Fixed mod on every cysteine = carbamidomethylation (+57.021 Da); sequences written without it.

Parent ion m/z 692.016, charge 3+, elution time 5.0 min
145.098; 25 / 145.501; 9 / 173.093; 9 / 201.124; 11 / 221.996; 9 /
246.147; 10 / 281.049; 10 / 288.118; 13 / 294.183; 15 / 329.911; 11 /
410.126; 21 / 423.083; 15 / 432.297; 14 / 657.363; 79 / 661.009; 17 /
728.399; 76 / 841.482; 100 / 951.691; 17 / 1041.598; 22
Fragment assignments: 294.183: y2; 657.363: y5; 728.399: y6; 841.482: y7; 1041.598: y9; 173.093: b2; 288.118: b3; 145.098: a2; 201.124: internal TV
Peptide: TADAAGDGTTTATVLAYSIFK
Posterior probability: 0.90
Modified residues: none
Bonds covered: 7 of 20
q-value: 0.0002
Residues whose order the peaks leave open: T1-A2, A4-A12, T13-V14, Y17-I19, F20-K21

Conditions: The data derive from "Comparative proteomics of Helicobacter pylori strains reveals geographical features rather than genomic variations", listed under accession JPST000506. The sample: organism: Helicobacter pylori. Proteins were digested with trypsin.